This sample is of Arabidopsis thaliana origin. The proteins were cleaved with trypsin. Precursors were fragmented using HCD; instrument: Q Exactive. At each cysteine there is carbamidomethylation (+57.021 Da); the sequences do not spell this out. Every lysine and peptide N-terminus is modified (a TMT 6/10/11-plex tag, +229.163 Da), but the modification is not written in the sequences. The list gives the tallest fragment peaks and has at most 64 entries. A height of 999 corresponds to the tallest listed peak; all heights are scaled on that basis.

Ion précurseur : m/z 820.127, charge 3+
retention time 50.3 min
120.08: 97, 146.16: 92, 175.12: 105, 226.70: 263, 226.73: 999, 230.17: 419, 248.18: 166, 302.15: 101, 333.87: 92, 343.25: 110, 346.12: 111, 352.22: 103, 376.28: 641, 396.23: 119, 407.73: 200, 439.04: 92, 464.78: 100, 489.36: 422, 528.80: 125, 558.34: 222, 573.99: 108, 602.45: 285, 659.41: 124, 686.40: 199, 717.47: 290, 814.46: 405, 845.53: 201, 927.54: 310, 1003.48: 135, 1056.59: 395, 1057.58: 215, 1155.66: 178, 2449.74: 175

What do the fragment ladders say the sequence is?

The precursor ion (m/z 820.127, charge 3+) has a neutral mass of 2457.359 Da.

We read the y series from the C-terminus, starting from water plus a proton (19.018):
y1 376.28: +357.26 = K(+229.16)
y2 489.36: +113.08 = L/I
y3 602.45: +113.09 = L/I
y4 717.47: +115.02 = D
y5 845.53: +128.06 = Q
Spacing between the final y ion and MH+: 1612.84 = a stretch that the mass alone does not identify

b ions, from the N-terminus, starting at a proton (1.007):
b1 343.25: +342.24 = L/I with the terminal +229.16
b3 558.34: +215.09 = a gap that may be N + T, or Q + S (this step gives no order)
b4 686.40: +128.06 = Q
b5 814.46: +128.06 = Q
b6 927.54: +113.08 = L/I
b7 1056.59: +129.05 = E
b8 1155.66: +99.07 = V

Given the precursor mass, the b ion at 1155.66 and the y ion at 845.53 break bonds that are 458.18 apart: a stretch that the mass alone does not identify

Combined: L(215.09 Da)QQLEV(458.18 Da)QDLLK. These steps give only the mass of each gap. L stands for leucine or isoleucine, which have the same mass.

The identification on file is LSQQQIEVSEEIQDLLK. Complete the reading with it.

The gap of 215.09 is SQ, calculated 215.091.
The gap of 458.18 is SEEI, calculated 458.201.
Peptide mass: 2457.373 Da (calculated).

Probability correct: 99%
Fragment annotation:
intact tag 230.17
b1+ 343.25
SEE internal 346.12
y1+ 376.28
y2+ 489.36
b3+ 558.34
y3+ 602.45
b4+ 686.40
y4+ 717.47
b5+ 814.46
y5+ 845.53
b6+ 927.54
b7+ 1056.59
b7+ isotope 1057.58
b8+ 1155.66